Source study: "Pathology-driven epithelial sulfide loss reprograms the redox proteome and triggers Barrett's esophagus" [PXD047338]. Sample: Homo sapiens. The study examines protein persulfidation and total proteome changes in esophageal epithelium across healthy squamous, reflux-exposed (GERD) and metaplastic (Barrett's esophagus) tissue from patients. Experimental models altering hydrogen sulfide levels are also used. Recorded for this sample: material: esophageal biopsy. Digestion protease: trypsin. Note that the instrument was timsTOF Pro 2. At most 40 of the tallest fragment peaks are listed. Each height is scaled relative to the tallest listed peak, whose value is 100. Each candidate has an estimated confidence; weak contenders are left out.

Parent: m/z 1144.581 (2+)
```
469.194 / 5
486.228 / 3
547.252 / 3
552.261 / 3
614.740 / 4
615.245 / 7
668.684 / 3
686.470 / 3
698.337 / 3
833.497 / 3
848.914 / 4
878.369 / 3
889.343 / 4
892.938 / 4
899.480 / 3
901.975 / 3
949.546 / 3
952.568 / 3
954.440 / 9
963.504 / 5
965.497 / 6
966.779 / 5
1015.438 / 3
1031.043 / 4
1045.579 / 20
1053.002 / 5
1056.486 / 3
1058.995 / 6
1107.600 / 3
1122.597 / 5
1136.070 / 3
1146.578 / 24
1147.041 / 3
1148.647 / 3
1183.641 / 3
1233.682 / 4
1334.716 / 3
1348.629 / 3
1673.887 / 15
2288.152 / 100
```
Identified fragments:
833.497 → y7
1045.579 → y9
1233.682 → y11
1334.716 → y12
1673.887 → y15
901.975 → y16++
486.228 → b4
954.440 → b8
469.194 → b4-NH3
1136.070 → precursor-NH3++
2288.152 → precursor
Candidate peptides:
* VEEQEPELTSTPN[Deamidated]FVVEVIK, moderate, 80%